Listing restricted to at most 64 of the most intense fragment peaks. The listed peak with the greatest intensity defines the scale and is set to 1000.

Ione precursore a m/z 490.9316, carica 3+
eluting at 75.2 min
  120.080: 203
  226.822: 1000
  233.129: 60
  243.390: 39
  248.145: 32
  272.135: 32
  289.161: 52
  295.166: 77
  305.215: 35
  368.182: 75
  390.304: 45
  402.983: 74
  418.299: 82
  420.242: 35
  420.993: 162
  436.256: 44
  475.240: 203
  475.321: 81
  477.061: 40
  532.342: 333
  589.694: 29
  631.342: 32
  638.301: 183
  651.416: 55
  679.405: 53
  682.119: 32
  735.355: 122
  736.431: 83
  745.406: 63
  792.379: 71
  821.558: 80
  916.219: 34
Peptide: (+304.21)-IGGFGPYWNR
Reliability: near certain, 99%
Chemical formula: C64[13C]7H100N16[15N]2O16
Intensity explained: 48%
Backbone bonds with an ion: 8 of 9
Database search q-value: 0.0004
Observed mass: 1469.773 Da
Peaks accounted for:
- b3, 532.342
- y3, 475.240
- imm F, 120.080
- y4, 638.301
- y5, 735.355
- b5, 736.431
- b1, 418.299
- b2, 475.321
- y5^2+, 368.182
- y6, 792.379
- a4, 651.416
- b4, 679.405
- y2, 289.161
- a1, 390.304
- tag ion, 305.215
- y2-NH3, 272.135

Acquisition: The analysed material came from Bdellovibrio bacteriovorus HD100. The sample: strain: HD100 and K-12 MG1655; material: cell pellet; genotype: wild type; medium: Ca/HEPES buffer. Cleavage enzyme: trypsin. Analysis was carried out on Orbitrap Fusion Lumos.